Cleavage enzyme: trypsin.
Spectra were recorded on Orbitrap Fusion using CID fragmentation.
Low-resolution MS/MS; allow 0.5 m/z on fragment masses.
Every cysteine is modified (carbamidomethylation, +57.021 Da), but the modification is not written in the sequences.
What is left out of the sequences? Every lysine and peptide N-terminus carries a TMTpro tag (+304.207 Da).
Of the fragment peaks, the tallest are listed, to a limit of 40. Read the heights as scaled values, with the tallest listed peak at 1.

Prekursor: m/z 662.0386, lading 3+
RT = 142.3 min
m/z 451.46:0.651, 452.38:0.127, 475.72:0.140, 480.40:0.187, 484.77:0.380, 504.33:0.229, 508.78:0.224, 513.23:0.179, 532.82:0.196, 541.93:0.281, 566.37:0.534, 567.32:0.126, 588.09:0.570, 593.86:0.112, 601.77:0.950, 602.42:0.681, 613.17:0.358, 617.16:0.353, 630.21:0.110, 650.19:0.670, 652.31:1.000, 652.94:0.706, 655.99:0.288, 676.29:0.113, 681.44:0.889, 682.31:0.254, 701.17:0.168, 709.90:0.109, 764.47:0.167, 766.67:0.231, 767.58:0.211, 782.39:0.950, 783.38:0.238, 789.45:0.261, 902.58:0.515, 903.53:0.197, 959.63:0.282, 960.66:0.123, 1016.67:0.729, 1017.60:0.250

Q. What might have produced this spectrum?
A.
1. ELELLGGWTDDK (confidence 99%)

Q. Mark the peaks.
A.
451.46	y1
452.38	y1 13C
480.40	b6 2+
484.77	y5 2+
504.33	y6-H2O 2+
508.78	b7 2+
513.23	y6 2+
532.82	y7-H2O 2+
541.93	y7 2+
566.37	y2
567.32	y2 13C
601.77	b8 2+
652.31	b9 2+
676.29	b3
681.44	y3
682.31	y3 13C
709.90	b10 2+
764.47	y4-H2O
782.39	y4
783.38	y4 13C
789.45	b4
902.58	b5
903.53	b5 13C
959.63	b6
960.66	b6 13C
1016.67	b7
1017.60	b7 13C